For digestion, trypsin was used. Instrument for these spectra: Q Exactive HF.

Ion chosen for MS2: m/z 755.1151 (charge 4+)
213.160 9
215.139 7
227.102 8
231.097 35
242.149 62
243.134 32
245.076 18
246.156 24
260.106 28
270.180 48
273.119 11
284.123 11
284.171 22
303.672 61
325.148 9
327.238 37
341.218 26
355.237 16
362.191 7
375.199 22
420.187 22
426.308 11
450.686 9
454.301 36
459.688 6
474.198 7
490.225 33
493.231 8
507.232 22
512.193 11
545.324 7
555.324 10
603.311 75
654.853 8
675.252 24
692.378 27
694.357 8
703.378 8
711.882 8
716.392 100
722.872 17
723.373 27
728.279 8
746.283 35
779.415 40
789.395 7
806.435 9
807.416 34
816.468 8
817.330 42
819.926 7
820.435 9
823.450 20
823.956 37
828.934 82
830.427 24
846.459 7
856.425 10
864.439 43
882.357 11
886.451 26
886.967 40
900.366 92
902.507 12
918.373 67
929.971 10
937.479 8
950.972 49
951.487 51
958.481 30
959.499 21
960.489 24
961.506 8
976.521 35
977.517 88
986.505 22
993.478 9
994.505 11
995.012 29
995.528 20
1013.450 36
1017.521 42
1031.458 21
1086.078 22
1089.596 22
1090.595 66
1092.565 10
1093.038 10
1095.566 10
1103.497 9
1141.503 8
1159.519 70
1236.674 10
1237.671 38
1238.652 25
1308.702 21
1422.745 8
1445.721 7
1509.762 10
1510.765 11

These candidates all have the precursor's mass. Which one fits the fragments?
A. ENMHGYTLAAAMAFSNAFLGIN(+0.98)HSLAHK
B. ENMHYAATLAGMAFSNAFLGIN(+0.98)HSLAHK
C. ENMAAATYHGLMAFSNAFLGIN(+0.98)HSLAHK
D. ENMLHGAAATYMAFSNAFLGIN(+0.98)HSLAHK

B.

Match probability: 0.98
Ion assignments: int TL at 215.139, int LAG at 242.149, int AGM at 260.106, int SNA at 273.119, y2 at 284.171, int AFSN at 420.187, b8-18^2 at 450.686, b8^2 at 459.688, b9-18^2 at 507.232, b4 at 512.193, y5 at 555.324, y12^2 at 654.853, b5 at 675.252, y6 at 692.378, y13-17^2 at 703.378, y13^2 at 711.882, b6-18 at 728.279, b6 at 746.283, y7-18 at 789.395, y7 at 807.416, b7 at 817.330, y15-18^2 at 819.926, y15^2 at 828.934, y16^2 at 864.439, b8-18 at 900.366, b8 at 918.373, y17^2 at 929.971, y18^2 at 958.481, y9-18 at 959.499, y9-17 at 960.489, y9 at 977.517, b9-18 at 1013.450, b9 at 1031.458, y10 at 1090.595, y21-17^2 at 1092.565, b11-18 at 1141.503, b11 at 1159.519, y11 at 1237.671, y12 at 1308.702, y13 at 1422.745, y14 at 1509.762, y14 isotope at 1510.765